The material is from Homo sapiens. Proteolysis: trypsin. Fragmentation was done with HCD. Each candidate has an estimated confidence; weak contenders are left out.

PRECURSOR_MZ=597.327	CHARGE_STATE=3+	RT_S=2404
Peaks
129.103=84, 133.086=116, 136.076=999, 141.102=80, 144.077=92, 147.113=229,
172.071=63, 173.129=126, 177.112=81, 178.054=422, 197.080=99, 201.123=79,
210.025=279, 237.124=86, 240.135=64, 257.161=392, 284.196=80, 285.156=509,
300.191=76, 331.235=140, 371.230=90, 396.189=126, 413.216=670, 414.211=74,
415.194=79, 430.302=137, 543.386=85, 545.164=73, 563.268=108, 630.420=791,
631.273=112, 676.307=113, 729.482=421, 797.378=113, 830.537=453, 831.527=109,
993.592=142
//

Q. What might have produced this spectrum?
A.
  [+57.0215]-NLQPASEYTVSLVAIK	0.85

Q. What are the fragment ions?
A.
y1-H2O 129.103
immonium Y 136.076
a1 144.077
y1 147.113
b1 172.071
TV-CO internal 173.129
TV internal 201.123
a2 257.161
LVA internal 284.196
b2 285.156
VSL internal 300.191
y3 331.235
SLVA internal 371.230
b3-NH3 396.189
b3 413.216
y4 430.302
y5 543.386
y6 630.420
y7 729.482
b7 797.378
y8 830.537
y9 993.592

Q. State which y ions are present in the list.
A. y1, y3, y4, y5, y6, y7, y8 and y9.